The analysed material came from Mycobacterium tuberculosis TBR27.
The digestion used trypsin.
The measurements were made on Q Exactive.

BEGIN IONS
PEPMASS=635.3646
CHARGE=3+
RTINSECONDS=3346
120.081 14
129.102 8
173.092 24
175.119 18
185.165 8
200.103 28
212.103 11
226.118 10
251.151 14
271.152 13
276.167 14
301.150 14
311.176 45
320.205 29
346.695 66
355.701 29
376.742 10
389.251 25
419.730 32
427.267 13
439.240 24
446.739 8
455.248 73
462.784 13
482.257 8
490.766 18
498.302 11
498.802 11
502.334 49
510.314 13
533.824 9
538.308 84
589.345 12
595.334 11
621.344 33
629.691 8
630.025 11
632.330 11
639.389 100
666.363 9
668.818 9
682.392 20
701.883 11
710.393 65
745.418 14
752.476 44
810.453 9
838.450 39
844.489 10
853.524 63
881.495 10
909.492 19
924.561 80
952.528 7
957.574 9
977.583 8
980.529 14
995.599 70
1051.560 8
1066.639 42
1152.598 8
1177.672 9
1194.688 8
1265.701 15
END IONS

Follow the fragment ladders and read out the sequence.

The uncharged mass of the precursor at m/z 635.3646 (3+) is 1903.072 Da.

The y ladder begins at 19.018 (water plus a proton) and is read from the C-terminus:
y1 175.119: +156.101 = R
y2 276.167: +101.048 = T
y3 389.251: +113.084 = L/I
y4 502.334: +113.083 = L/I
y5 639.389: +137.055 = H
y6 752.476: +113.087 = L/I
y7 853.524: +101.048 = T
y8 924.561: +71.037 = A
y9 995.599: +71.038 = A
y10 1066.639: +71.040 = A
y11 1194.688: +128.049 = Q
From the final y ion to the whole peptide (MH+): 709.39 = a gap that this step does not resolve

b ions, from the N-terminus, starting at a proton (1.007):
b2 271.152: +270.145 = a gap that may be N + R (this step gives no order)
b4 439.240: +168.088 = a gap that may be A + P (this step gives no order)
b5 538.308: +99.068 = V
b7 710.393: +172.085 = a gap that may be A + T (this step gives no order)
b8 838.450: +128.057 = Q
b9 909.492: +71.042 = A
b10 980.529: +71.037 = A
b11 1051.560: +71.031 = A
b12 1152.598: +101.038 = T
b13 1265.701: +113.103 = L/I

Combined: [gap 270.145][gap 168.088]V[gap 172.085]QAAATLHLLTR. These steps give only the mass of each gap. Leu and Ile weigh the same, so both are written L.

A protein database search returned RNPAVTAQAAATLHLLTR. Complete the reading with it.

RN weighs 270.144, for the gap of 270.145.
PA weighs 168.090, for the gap of 168.088.
TA weighs 172.085, for the gap of 172.085.
The whole peptide comes to 1903.075 Da, against 1903.072 measured.

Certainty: 0.99
Peak identities: int. TA = 173.092 | y1 = 175.119 | int. AQ = 200.103 | int. NP = 212.103 | int. LH = 251.151 | b2 = 271.152 | y2 = 276.167 | int. TAQ = 301.150 | b6-H2O 2+ = 311.176 | y5 2+ = 320.205 | b7-H2O 2+ = 346.695 | b7 2+ = 355.701 | y6 2+ = 376.742 | y3 = 389.251 | b8 2+ = 419.730 | y7 2+ = 427.267 | b4 = 439.240 | b9-NH3 2+ = 446.739 | b9 2+ = 455.248 | y8 2+ = 462.784 | b10-NH3 2+ = 482.257 | b10 2+ = 490.766 | y9 2+ = 498.302 | y9 2+ isotope = 498.802 | y4 = 502.334 | a5 = 510.314 | y10 2+ = 533.824 | b5 = 538.308 | y11-NH3 2+ = 589.345 | b6-H2O = 621.344 | precursor-NH3 3+ = 629.691 | precursor-NH3 3+ isotope = 630.025 | y5 = 639.389 | a7 = 682.392 | b14 2+ = 701.883 | b7 = 710.393 | y6 = 752.476 | a8 = 810.453 | b8 = 838.450 | y7 = 853.524 | a9 = 881.495 | b9 = 909.492 | y8 = 924.561 | a10 = 952.528 | y9-H2O = 977.583 | b10 = 980.529 | y9 = 995.599 | b11 = 1051.560 | y10 = 1066.639 | b12 = 1152.598 | y11-NH3 = 1177.672 | y11 = 1194.688 | b13 = 1265.701